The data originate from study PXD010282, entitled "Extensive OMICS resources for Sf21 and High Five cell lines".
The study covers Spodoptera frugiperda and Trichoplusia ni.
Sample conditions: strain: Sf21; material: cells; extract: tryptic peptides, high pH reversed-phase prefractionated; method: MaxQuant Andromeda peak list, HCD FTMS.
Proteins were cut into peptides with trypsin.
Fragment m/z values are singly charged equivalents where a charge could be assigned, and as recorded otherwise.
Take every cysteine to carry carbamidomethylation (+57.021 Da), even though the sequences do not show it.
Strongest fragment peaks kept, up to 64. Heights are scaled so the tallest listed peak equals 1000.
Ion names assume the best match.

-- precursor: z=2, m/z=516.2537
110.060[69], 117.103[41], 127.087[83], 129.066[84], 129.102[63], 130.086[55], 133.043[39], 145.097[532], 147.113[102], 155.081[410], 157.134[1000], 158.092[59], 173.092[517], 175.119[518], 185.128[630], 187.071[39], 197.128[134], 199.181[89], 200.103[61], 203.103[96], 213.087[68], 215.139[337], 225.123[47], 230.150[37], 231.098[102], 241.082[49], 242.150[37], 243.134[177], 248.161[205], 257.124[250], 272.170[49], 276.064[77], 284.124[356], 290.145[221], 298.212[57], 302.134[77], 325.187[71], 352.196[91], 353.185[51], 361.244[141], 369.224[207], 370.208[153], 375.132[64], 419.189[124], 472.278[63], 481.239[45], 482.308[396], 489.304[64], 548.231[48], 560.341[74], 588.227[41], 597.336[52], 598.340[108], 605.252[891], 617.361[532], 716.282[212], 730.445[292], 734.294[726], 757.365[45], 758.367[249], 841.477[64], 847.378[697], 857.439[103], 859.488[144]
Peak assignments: y1+ (175.12), y2+ (290.15), y3+ (419.19), y4+ (548.23), y5+ (605.25), y6+ (734.29), y7+ (847.38), b2+ (185.13), b3+ (298.21), y1-NH3+ (158.09), y5-NH3+ (588.23), y6-H2O+ (716.28), a2+ (157.13), int EG (187.07), int LE-CO (215.14), int LE-H2O (225.12), int LE (243.13)
Candidate sequences:
1. ALLEGEEDR | 0.99
Modified residues: none | Error: -0.2 ppm | Share of listed intensity explained: 47% | Bonds covered: 7 of 8 | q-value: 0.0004 | Residues the ladder does not order: A1-L2